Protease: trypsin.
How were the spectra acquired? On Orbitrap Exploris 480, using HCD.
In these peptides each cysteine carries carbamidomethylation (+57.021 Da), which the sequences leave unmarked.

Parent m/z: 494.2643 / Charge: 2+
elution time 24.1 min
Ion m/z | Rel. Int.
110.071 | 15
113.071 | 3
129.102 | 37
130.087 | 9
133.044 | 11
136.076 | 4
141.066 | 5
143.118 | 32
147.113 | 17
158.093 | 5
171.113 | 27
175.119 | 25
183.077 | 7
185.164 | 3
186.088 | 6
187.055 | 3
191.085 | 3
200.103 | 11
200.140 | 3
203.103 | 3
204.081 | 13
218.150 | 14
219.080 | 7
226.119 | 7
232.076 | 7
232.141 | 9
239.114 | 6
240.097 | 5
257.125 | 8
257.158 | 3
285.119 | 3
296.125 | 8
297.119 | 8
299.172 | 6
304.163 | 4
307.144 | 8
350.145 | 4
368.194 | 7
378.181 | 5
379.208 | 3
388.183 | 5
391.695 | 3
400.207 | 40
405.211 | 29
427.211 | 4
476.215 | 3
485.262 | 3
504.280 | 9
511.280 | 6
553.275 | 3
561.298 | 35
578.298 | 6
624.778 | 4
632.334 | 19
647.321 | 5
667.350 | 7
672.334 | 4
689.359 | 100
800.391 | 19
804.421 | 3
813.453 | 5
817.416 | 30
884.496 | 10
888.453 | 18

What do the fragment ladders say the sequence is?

The precursor sits at m/z 494.2643 with charge 2+, so the neutral mass is 986.514 Da.

With water plus a proton (19.018) as the starting point, the y ladder from the C-terminus reads:
y1 175.119: +156.101 = R
y2 304.163: +129.044 = E
y3 405.211: +101.048 = T
y4 504.280: +99.069 = V
y5 561.298: +57.018 = G
y6 632.334: +71.036 = A
y7 689.359: +57.025 = G
y8 817.416: +128.057 = Q
y9 888.453: +71.037 = A
Beyond the last y ion, up to the whole peptide (MH+): 99.07 = V

b series | from N-terminus | start H+ (1.007):
b2 171.113: +170.106 = perhaps A + V, or G + L/I (order unknown)
b3 299.172: +128.059 = Q

The spectrum is assigned to VAQGAGVTER, calculated mass 986.515 Da.

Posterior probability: 0.99
Peak labels:
- 143.118: a(2)
- 158.093: y(1)-NH3
- 171.113: b(2)
- 175.119: y(1)
- 186.088: int QG
- 200.103: int AQ
- 257.125: int AQG
- 299.172: b(3)
- 304.163: y(2)
- 388.183: y(3)-NH3
- 400.207: y(8)-H2O^2
- 405.211: y(3)
- 485.262: prec-H2O^2
- 504.280: y(4)
- 561.298: y(5)
- 632.334: y(6)
- 667.350: b(8)-NH3
- 672.334: y(7)-NH3
- 689.359: y(7)
- 800.391: y(8)-NH3
- 817.416: y(8)
- 888.453: y(9)